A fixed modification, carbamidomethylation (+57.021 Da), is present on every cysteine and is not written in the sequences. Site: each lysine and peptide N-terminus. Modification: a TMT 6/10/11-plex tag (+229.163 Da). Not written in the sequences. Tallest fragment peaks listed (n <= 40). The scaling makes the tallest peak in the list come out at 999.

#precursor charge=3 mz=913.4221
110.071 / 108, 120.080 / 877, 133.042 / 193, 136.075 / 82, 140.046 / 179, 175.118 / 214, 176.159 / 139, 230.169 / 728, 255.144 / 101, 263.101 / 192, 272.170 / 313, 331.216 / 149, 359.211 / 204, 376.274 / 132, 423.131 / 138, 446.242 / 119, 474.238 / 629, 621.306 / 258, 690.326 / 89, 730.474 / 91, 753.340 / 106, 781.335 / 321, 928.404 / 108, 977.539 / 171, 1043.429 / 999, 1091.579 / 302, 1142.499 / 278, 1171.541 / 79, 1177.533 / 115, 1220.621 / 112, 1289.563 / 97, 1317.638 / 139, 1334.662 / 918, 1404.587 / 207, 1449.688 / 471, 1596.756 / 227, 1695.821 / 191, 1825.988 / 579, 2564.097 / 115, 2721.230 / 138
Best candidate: EDFCFDVFDNENSCTKPR - high, 99%
Modifications: only the fixed ones
Precursor error: -2.7 ppm
Explained intensity: 83%
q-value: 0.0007
Organism: Nematostella vectensis
Measured neutral mass: 2737.244 Da
Interpreted peaks:
110.071 / 108 [unknown], 120.080 / 877 [F immonium], 133.042 / 193 [C(cam) immonium], 136.075 / 82 [unknown], 140.046 / 179 [unknown], 175.118 / 214 [y1], 176.159 / 139 [unknown], 230.169 / 728 [cleaved tag], 255.144 / 101 [y2-NH3], 263.101 / 192 [int(DF)], 272.170 / 313 [y2], 331.216 / 149 [a1], 359.211 / 204 [b1], 376.274 / 132 [unknown], 423.131 / 138 [int(DFC)], 446.242 / 119 [a2], 474.238 / 629 [b2], 621.306 / 258 [b3], 690.326 / 89 [unknown], 730.474 / 91 [y4], 753.340 / 106 [a4], 781.335 / 321 [b4], 928.404 / 108 [b5], 977.539 / 171 [y6], 1043.429 / 999 [b6], 1091.579 / 302 [y7], 1142.499 / 278 [b7], 1171.541 / 79 [unknown], 1177.533 / 115 [unknown], 1220.621 / 112 [y8], 1289.563 / 97 [b8], 1317.638 / 139 [y9-NH3], 1334.662 / 918 [y9], 1404.587 / 207 [b9], 1449.688 / 471 [y10], 1596.756 / 227 [y11], 1695.821 / 191 [y12], 1825.988 / 579 [unknown], 2564.097 / 115 [unknown], 2721.230 / 138 [unknown]

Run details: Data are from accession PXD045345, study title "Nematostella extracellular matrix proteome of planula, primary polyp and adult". The sample was obtained from Nematostella vectensis. Sample conditions: material: decellularized mesoglea (extracellular matrix). Proteolysis: trypsin. Recorded on Q Exactive.